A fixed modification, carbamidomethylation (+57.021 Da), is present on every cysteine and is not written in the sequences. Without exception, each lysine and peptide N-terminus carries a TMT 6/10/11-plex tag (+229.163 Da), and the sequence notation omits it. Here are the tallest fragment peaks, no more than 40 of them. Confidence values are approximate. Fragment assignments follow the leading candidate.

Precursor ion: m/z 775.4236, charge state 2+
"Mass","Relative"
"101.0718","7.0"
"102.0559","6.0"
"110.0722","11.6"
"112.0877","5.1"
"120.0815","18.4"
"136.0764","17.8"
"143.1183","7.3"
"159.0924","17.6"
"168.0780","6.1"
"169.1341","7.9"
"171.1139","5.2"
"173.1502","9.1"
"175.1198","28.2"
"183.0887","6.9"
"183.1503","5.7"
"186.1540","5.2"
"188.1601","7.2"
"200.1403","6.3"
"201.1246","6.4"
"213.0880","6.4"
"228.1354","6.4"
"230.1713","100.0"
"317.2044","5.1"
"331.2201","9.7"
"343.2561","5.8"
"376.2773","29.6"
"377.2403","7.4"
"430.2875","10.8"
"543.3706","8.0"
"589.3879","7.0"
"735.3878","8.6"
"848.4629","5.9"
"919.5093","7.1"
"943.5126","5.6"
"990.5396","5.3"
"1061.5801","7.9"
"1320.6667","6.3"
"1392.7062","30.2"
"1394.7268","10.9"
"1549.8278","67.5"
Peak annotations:
175.1198  y1
943.5126  y8
377.2403  b1
735.3878  b4
848.4629  b5
919.5093  b6
990.5396  b7
1061.5801  b8
1549.8278  p
101.0718  Imm-Q
102.0559  Imm-E
112.0877  Imm-R-NH3
120.0815  Imm-F
159.0924  Imm-W
230.1713  tag ion
Call: FTEQLAAAWQR
P(correct): 0.99
Not ruled out: none
Intensity explained: 55% | Bonds covered: 8 of 10 | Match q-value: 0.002 | Source protein: Orotidine 5'-phosphate decarboxylase (pyrF, Q0K6Y9) | Observed mass: 1548.833 Da | Stretches of unproven order: T2-E3, W9-Q10

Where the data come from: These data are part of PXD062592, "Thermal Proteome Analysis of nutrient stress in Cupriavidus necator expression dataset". Sample: Cupriavidus necator H16. Sample conditions: strain: H16; material: cells. Digestion: trypsin. Instrument for these spectra: Q Exactive. Peaks come from MaxQuant's processed lists, in which most multiply charged fragments are given as 1+.